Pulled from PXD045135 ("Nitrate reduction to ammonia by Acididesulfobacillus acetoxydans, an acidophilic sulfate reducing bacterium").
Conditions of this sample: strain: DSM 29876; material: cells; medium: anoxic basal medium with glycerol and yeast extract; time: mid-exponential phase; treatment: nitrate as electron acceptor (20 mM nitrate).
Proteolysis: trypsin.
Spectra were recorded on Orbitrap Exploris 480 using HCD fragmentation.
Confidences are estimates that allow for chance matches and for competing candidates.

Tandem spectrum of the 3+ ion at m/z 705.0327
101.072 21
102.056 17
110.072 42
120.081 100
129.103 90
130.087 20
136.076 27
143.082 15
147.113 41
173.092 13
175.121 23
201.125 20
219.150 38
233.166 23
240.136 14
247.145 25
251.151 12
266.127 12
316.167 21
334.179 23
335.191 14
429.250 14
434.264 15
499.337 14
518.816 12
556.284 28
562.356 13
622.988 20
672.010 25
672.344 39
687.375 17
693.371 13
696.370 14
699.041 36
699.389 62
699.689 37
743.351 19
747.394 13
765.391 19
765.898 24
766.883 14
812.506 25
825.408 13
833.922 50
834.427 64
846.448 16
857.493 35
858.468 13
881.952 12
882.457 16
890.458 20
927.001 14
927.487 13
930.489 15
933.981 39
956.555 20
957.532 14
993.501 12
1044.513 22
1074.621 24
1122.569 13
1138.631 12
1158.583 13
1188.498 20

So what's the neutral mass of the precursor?
Applying (m/z − 1.00728) × 3 yields 2112.076 Da.

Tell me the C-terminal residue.
Residue: lysine (K).

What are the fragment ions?
imm(Q) (101.072); imm(H) (110.072); imm(F) (120.081); y1-H2O (129.103); y1-NH3 (130.087); y1 (147.113); a2 (219.150); b2 (247.145); b3-H2O (316.167); b3 (334.179); y3 (335.191); b4-H2O (429.250); y4 (434.264); y9-NH3^2 (518.816); y5 (562.356); y16^3 (622.988); y17^3 (672.010); y17^3 isotope (672.344); precursor-H2O^3 (699.041); y13^2 (765.391); y13^2 isotope (765.898); y7 (812.506); y14-NH3^2 (825.408); y14^2 (833.922); y14^2 isotope (834.427); y15-NH3^2 (881.952); y15-NH3^2 isotope (882.457); y15^2 (890.458); y16^2 (933.981); b10 (1188.498)

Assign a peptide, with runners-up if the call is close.
VFSIHDMDDQILHKVTSK, firm, 99%